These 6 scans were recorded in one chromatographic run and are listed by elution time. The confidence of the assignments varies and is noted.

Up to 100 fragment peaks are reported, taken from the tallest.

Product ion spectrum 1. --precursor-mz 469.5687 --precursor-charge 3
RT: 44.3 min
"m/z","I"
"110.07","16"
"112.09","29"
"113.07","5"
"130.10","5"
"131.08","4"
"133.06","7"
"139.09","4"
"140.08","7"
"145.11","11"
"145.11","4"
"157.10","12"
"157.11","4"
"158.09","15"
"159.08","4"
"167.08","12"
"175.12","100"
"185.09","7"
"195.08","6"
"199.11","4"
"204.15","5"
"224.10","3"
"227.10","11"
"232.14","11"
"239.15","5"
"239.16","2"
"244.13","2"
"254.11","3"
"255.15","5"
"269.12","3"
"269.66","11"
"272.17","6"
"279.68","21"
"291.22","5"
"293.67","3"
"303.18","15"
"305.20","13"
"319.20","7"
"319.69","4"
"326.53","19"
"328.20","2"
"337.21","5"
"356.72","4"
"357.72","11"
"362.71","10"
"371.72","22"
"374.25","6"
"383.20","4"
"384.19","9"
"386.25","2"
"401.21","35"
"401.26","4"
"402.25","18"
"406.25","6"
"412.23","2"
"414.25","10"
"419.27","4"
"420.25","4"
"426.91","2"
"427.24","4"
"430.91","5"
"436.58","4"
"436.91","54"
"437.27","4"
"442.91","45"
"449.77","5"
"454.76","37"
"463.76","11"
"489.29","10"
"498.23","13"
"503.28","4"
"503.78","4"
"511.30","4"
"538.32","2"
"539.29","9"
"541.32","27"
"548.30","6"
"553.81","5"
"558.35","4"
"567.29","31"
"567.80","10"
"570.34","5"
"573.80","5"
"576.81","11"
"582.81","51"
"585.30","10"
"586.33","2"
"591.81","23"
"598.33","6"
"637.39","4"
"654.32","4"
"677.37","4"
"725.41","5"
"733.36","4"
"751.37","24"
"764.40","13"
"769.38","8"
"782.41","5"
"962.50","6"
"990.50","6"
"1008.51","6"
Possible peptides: {"[iTRAQ4plex]-SAVRPSPS[Phospho]PER": "highly likely"}
Matched intensity: 55%; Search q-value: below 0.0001
Peak labels:
175.12,y(1) +R
401.21,y(3) +PE
232.14,b(1) +[iTRAQ4plex]-S
303.18,b(2) +A
402.25,b(3) +V
558.35,b(4) +R
279.68,b(4)++
328.20,b(5)++ +P
371.72,b(6)++ +S
420.25,b(7)++ +P
157.11,y(1)-H2O
158.09,y(1)-NH3
383.20,y(3)-H2O
384.19,y(3)-NH3
567.29,y(5)-H3PO4
654.32,y(6)-H3PO4
751.37,y(7)-H3PO4
503.78,y(9)-H3PO4++
539.29,y(10)-H3PO4++
541.32,b(4)-NH3
637.39,b(5)-H2O
319.20,b(5)-H2O++
319.69,b(5)-NH3++
725.41,b(6)-NH3
362.71,b(6)-H2O++
454.76,b(8)-H3PO4++
503.28,b(9)-H3PO4++
567.80,b(10)-H3PO4++
204.15,a(1)
374.25,a(3)
436.91,precursor-H3PO4+++
157.10,internal PS-CO
167.08,internal PS-H2O
185.09,internal PS
199.11,internal PE-CO
227.10,internal PE
112.09,imm. R-NH3
145.11,whole tag

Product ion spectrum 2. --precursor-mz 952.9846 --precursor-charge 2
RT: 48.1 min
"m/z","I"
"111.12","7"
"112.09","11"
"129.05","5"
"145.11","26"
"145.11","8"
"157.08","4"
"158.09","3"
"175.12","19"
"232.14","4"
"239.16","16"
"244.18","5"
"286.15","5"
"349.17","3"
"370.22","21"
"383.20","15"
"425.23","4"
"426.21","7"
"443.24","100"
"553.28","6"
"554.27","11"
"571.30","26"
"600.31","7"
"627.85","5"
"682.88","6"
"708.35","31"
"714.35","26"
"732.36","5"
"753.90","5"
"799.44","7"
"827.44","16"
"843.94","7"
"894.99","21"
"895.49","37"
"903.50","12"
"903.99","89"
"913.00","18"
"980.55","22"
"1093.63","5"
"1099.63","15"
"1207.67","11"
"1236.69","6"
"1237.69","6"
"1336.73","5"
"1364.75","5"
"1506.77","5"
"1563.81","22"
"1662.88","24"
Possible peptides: {"[iTRAQ4plex]-VGS[Phospho]TENIK[iTRAQ4plex]HQPGGGR": "highly likely", "[iTRAQ4plex]-VGST[Phospho]ENIK[iTRAQ4plex]HQPGGGR": "less likely"}
Matched intensity: 71%; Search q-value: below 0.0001
Peak labels (top candidate):
175.12,y(1) +R
232.14,y(2) +G
443.24,y(5) +PGG
571.30,y(6) +Q
708.35,y(7) +H
980.55,y(8) +K[iTRAQ4plex]
1093.63,y(9) +I
1207.67,y(10) +N
1336.73,y(11) +E
244.18,b(1) +[iTRAQ4plex]-V
158.09,y(1)-NH3
426.21,y(5)-NH3
554.27,y(6)-NH3
753.90,y(13)-H3PO4++
1563.81,y(14)-H3PO4
370.22,b(3)-H3PO4
600.31,b(5)-H3PO4
714.35,b(6)-H3PO4
827.44,b(7)-H3PO4
1099.63,b(8)-H3PO4
1236.69,b(9)-H3PO4
1364.75,b(10)-H3PO4
682.88,b(10)-H3PO4++
903.99,precursor-H3PO4++
112.09,imm. R-NH3
145.11,whole tag
1237.69,b(9)-H3PO4 M+1

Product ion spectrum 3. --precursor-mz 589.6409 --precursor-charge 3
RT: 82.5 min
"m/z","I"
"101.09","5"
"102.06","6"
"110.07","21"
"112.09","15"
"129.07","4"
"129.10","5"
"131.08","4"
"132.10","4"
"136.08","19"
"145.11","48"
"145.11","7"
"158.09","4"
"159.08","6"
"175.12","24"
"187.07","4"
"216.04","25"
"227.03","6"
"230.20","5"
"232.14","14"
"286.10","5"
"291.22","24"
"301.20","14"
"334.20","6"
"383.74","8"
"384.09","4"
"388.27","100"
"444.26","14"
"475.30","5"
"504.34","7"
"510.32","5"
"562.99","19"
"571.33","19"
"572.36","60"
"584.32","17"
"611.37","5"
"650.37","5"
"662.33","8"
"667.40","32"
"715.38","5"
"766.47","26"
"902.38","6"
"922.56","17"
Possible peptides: {"[iTRAQ4plex]-IGEGTY[Phospho]GVVYK[iTRAQ4plex]GR": "about even", "[iTRAQ4plex]-IGEGT[Phospho]YGVVYK[iTRAQ4plex]GR": "about even"}
Peak labels (top candidate):
175.12,y(1) +R
232.14,y(2) +G
504.34,y(3) +K[iTRAQ4plex]
667.40,y(4) +Y
334.20,y(4)++
766.47,y(5) +V
383.74,y(5)++
922.56,y(7) +GV
662.33,y(10)++ +GTY[Phospho]
444.26,b(3) +[iTRAQ4plex]-IGE
902.38,b(7)
158.09,y(1)-NH3
650.37,y(4)-NH3
584.32,b(5)-H2O
230.20,a(1)
102.06,imm. E
112.09,imm. R-NH3
136.08,imm. Y
216.04,imm. Y(ph)
145.11,whole tag

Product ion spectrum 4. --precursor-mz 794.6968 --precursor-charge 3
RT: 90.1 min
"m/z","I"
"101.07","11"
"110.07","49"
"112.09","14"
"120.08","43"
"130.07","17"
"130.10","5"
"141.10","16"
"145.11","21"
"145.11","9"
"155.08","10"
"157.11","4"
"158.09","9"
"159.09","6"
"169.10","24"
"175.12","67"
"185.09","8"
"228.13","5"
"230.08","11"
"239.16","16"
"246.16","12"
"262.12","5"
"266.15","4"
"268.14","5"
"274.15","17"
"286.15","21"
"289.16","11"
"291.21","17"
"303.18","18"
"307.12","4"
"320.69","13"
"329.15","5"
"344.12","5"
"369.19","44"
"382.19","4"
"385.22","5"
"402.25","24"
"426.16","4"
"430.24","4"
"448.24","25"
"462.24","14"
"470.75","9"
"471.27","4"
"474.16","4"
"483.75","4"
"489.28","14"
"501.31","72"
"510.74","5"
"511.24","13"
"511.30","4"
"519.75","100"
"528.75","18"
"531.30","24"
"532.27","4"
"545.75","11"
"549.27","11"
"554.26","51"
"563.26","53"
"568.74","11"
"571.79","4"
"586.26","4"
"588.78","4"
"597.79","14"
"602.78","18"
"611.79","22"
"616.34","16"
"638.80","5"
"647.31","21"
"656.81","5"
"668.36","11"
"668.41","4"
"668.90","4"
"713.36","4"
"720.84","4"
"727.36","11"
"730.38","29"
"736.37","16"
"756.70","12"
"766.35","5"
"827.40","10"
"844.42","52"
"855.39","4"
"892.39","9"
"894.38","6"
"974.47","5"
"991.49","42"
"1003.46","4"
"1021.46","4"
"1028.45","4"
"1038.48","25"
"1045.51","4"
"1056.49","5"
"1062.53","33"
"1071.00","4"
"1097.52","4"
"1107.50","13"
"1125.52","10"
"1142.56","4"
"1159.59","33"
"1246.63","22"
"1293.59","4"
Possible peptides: {"[iTRAQ4plex]-ETRHS[Phospho]WDSPAFNNDVVQR": "almost certain"}
Matched intensity: 71%; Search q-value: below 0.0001
Peak labels:
175.12,y(1) +R
303.18,y(2) +Q
402.25,y(3) +V
501.31,y(4) +V
616.34,y(5) +D
730.38,y(6) +N
844.42,y(7) +N
991.49,y(8) +F
1062.53,y(9) +A
1159.59,y(10) +P
1246.63,y(11) +S
274.15,b(1) +[iTRAQ4plex]-E
531.30,b(3) +TR
266.15,b(3)++
668.36,b(4) +H
568.74,b(7)++ +S[Phospho]WD
157.11,y(1)-H2O
158.09,y(1)-NH3
286.15,y(2)-NH3
385.22,y(3)-NH3
713.36,y(6)-NH3
827.40,y(7)-NH3
974.47,y(8)-NH3
1045.51,y(9)-NH3
1142.56,y(10)-NH3
369.19,b(5)-H3PO4++
462.24,b(6)-H3PO4++
1038.48,b(7)-H3PO4
519.75,b(7)-H3PO4++
1125.52,b(8)-H3PO4
563.26,b(8)-H3PO4++
611.79,b(9)-H3PO4++
1293.59,b(10)-H3PO4
647.31,b(10)-H3PO4++
720.84,b(11)-H3PO4++
892.39,b(14)-H3PO4++
246.16,a(1)
141.10,internal PA-CO
169.10,internal PA
185.09,internal SP
228.13,internal VQ
230.08,internal ND
262.12,internal FN
329.15,internal NDV
344.12,internal NND
101.07,imm. Q
110.07,imm. H
112.09,imm. R-NH3
120.08,imm. F
159.09,imm. W
145.11,whole tag

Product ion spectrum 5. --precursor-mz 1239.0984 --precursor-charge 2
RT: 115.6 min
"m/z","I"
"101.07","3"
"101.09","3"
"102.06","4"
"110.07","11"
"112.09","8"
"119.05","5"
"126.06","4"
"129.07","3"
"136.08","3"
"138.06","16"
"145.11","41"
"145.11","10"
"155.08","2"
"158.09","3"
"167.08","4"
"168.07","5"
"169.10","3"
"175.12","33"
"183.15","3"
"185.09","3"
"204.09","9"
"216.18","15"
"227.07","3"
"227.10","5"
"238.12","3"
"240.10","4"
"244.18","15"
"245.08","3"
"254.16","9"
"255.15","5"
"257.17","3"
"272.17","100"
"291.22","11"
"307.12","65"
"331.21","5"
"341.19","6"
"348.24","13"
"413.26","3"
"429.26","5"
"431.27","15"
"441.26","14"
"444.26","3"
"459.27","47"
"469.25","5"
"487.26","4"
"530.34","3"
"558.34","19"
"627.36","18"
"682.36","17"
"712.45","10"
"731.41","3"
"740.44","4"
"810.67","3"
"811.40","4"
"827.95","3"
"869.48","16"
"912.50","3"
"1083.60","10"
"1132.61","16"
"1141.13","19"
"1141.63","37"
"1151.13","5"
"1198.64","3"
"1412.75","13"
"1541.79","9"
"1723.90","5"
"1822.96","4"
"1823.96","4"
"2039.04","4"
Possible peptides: {"[iTRAQ4plex]-VSQVS[Phospho]LESLEK[iTRAQ4plex]ENVQS[Phospho]PR": "almost certain"}
Matched intensity: 58%; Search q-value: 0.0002
Peak labels:
175.12,y(1) +R
272.17,y(2) +P
244.18,b(1) +[iTRAQ4plex]-V
331.21,b(2) +S
459.27,b(3) +Q
558.34,b(4) +V
2039.04,b(15)
158.09,y(1)-NH3
254.16,y(2)-H2O
255.15,y(2)-NH3
341.19,y(3)-H3PO4
469.25,y(4)-H3PO4
682.36,y(6)-H3PO4
811.40,y(7)-H3PO4
1083.60,y(8)-H3PO4
1412.75,y(11)-H3PO4
1541.79,y(12)-H3PO4
827.95,y(13)-H3PO4++
441.26,b(3)-H2O
627.36,b(5)-H3PO4
740.44,b(6)-H3PO4
869.48,b(7)-H3PO4
1198.64,b(10)-H3PO4
216.18,a(1)
431.27,a(3)
530.34,a(4)
101.07,imm. Q
102.06,imm. E
112.09,imm. R-NH3
145.11,whole tag

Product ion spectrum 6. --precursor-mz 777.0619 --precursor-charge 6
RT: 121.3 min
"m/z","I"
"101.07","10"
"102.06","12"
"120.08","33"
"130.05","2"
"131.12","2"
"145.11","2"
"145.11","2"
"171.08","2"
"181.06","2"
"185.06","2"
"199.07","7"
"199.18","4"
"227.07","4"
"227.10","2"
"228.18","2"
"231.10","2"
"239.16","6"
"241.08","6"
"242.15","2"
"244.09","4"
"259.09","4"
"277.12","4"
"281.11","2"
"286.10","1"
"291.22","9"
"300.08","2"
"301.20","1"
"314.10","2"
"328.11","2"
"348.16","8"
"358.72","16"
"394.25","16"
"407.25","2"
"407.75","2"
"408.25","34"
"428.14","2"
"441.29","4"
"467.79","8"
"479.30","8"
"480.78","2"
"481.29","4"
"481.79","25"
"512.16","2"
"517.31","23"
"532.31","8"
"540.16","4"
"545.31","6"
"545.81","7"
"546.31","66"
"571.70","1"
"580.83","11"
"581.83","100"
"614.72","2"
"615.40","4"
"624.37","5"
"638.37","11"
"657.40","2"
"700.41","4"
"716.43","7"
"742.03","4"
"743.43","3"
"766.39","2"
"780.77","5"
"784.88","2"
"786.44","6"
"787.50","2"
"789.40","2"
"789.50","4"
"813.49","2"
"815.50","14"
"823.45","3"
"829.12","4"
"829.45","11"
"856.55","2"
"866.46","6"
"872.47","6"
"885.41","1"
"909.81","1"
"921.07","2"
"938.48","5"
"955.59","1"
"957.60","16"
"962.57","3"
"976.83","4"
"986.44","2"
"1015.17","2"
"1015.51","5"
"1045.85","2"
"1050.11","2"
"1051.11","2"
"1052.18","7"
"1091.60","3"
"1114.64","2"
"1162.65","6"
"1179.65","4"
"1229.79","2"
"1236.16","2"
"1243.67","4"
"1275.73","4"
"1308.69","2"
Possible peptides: {"[iTRAQ4plex]-AK[iTRAQ4plex]GGNVFEALIQDDS[Phospho]EEEEEEEENRVLK[iTRAQ4plex]PAK[iTRAQ4plex]PEK[iTRAQ4plex]": "almost certain"}
Matched intensity: 72%; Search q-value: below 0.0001
Peak labels:
291.22,y(1) +K[iTRAQ4plex]
517.31,y(3) +PE
789.50,y(4) +K[iTRAQ4plex]
957.60,y(6) +PA
479.30,y(6)++
1229.79,y(7) +K[iTRAQ4plex]
615.40,y(7)++
856.55,y(11)++
921.07,y(12)++ +E
657.40,y(13)+++ +E
1050.11,y(14)++ +E
700.41,y(14)+++
1114.64,y(15)++ +E
743.43,y(15)+++
786.44,y(16)+++ +E
1243.67,y(17)++ +E
829.45,y(17)+++
872.47,y(18)+++ +E
716.43,b(5)
358.72,b(5)++
815.50,b(6) +V
408.25,b(6)++
962.57,b(7) +F
481.79,b(7)++
1091.60,b(8) +E
546.31,b(8)++
1162.65,b(9) +A
581.83,b(9)++
1275.73,b(10) +L
638.37,b(10)++
787.50,a(6)
227.10,internal PE
231.10,internal EE-CO
241.08,internal EE-H2O
242.15,internal IQ
244.09,internal QD
259.09,internal EE
277.12,internal FE
348.16,internal FEA
441.29,internal K[iTRAQ4plex]PA
101.07,imm. Q
102.06,imm. E
120.08,imm. F
145.11,whole tag

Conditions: Organism(s): Mus musculus. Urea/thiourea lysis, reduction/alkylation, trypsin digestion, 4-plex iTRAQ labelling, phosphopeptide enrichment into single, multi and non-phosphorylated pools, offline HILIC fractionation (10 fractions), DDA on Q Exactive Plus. Sample details: material: primary astrocytes; extract: singly phosphorylated peptides; fraction: 2. Proteins were subjected to digestion with trypsin.